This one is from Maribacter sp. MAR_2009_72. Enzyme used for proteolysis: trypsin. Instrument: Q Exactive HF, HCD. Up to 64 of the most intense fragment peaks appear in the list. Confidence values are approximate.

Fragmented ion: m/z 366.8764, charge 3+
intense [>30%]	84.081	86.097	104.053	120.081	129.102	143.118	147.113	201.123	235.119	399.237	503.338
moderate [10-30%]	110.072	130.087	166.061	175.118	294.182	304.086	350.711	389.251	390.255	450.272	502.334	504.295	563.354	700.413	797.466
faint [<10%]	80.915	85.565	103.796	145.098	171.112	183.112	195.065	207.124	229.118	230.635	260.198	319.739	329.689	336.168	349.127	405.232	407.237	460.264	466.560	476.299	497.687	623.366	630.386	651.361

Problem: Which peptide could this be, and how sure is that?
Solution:
  MGIPHIGVFK (very high)

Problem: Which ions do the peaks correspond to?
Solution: imm. K-NH3 (84.081); imm. L/I (86.097); imm. M (104.053); imm. H (110.072); imm. F (120.081); y1-H2O (129.102); y1-NH3 (130.087); internal GI-CO (143.118); y1 (147.113); internal GI (171.112); internal PH-CO (207.124); internal PH (235.119); y2 (294.182); y6 2+ (350.711); y7 2+ (399.237); internal HIGV (407.237); y4 (450.272); internal PHIGV (504.295); y5 (563.354); internal PHIGVF (651.361); y6 (700.413); y7 (797.466)

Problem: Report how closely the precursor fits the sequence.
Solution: m/z (calc) = 366.8758; error = +1.6 ppm.

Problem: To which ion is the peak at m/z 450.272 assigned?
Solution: m/z 450.272 is identified as y4, representing the last 4 residues (GVFK), charge 1+.